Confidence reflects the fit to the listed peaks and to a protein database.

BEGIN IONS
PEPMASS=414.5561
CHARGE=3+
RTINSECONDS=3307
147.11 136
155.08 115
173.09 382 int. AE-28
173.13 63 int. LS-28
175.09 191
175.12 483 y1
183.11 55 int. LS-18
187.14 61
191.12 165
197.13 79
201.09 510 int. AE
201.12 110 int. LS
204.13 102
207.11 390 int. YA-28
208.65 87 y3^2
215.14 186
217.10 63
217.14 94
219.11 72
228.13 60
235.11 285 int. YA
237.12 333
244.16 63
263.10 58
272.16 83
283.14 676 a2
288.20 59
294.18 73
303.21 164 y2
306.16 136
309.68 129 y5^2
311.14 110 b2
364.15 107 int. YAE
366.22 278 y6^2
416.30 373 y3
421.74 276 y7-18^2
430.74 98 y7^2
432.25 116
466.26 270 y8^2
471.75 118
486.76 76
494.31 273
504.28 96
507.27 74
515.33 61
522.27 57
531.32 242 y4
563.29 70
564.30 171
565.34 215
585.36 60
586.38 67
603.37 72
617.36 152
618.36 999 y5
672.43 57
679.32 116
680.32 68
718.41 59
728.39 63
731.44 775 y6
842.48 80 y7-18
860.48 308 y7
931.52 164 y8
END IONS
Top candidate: FYAELSDLKR, probability 99%
Molecular formula: C57H88N14O17
Precursor error: +1.0 ppm
Matched intensity: 64%
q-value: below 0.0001
Protein match: EH domain-binding protein 1 (EHBP1, Q8NDI1)
Protein positions: 584-593
Species: Homo sapiens
Neutral mass: 1240.646 Da

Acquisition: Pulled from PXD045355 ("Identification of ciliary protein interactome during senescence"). The sample was obtained from Homo sapiens. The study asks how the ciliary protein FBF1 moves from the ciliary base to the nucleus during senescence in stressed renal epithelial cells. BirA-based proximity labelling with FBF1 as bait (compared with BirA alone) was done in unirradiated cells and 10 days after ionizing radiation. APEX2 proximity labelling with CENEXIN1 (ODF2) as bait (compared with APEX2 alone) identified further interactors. The sample: strain: RPTEC/TERT1; material: renal proximal tubular epithelial cells; genotype: APEX2 only; extract: streptavidin enrichment of biotinylated proteins. The digesting enzyme was trypsin. Analysis was carried out on Q Exactive.